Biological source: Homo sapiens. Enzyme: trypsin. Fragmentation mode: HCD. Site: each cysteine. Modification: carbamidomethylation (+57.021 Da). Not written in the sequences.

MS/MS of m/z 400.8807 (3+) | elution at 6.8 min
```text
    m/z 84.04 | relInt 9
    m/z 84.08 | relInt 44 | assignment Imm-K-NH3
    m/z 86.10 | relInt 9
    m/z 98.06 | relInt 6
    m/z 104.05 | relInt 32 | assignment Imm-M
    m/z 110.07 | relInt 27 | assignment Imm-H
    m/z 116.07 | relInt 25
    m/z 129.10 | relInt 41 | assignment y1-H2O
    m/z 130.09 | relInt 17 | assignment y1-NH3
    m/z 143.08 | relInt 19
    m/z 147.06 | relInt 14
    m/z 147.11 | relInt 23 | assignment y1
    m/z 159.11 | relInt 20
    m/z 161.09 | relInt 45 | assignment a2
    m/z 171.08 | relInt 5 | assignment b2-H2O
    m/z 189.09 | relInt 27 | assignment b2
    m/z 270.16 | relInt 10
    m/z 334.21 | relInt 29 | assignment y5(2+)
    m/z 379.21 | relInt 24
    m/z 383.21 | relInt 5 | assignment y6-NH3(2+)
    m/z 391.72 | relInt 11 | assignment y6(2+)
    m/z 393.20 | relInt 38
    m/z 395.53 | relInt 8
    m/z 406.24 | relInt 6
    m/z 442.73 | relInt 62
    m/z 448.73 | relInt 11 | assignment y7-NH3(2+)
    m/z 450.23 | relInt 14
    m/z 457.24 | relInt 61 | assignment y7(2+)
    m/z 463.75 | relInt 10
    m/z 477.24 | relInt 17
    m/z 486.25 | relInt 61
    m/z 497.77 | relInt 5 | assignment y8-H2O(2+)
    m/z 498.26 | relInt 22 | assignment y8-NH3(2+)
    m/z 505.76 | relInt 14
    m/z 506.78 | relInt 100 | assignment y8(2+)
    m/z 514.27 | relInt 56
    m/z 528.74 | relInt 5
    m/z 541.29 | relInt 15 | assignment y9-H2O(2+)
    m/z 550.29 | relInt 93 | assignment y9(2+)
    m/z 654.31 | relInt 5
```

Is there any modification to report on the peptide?
No modifications to list.

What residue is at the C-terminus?
The residue is lysine (K).

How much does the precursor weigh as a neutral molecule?
Applying (m/z − 1.00728) × 3 yields 1199.620 Da.

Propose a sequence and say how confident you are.
TSVMDRHARK
Confidence: confident
Alternative assignments: nothing close

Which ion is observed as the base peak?
What appears at m/z 506.78 is y8(2+), namely the last 8 residues (VMDRHARK), charge 2+.

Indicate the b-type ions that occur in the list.
b2.

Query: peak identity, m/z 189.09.
The ion at m/z 189.09 is b2, corresponding to the first 2 residues (TS), charge 1+.